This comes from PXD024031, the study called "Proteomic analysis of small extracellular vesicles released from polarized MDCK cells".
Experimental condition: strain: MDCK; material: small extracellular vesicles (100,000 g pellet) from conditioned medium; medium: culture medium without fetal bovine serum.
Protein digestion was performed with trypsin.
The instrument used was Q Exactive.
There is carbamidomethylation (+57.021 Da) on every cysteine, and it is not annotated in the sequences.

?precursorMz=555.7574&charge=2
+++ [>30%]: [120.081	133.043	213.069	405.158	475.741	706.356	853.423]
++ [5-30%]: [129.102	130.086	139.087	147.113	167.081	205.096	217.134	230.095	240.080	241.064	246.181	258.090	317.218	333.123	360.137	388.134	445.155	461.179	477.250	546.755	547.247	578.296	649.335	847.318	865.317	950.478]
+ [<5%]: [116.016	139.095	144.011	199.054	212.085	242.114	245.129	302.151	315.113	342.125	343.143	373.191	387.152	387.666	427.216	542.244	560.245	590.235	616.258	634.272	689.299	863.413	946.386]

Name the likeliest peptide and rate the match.
CPFGATCAVK (confident)

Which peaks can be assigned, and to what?
y7 706.356; y8 853.423; b3 405.158; immonium F 120.081; a1 133.043; y9(2+) 475.741; y1 147.113; y5 578.296; internal PF-CO 217.134; y1-NH3 130.086; p-H2O(2+) 546.755; y6 649.335; a2 230.095; p-NH3(2+) 547.247; y9 950.478; y1-H2O 129.102; b2 258.090; b8-H2O 847.318; y2 246.181; y4 477.250; b2-H2O 240.080; internal ATC 333.123; y3 317.218; internal FG 205.096; internal PF 245.129; b9-H2O 946.386; y8(2+) 427.216; internal PFG 302.151; b3-H2O 387.152; internal ATC-H2O 315.113; b6-H2O 616.258

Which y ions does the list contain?
y1, y2, y3, y4, y5, y6, y7, y8 and y9.

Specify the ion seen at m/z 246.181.
m/z 246.181 represents y2, namely the last 2 residues (VK), charge 1+.

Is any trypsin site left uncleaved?
It has none.

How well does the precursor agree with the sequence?
Expected m/z 555.7572; deviation +0.4 ppm.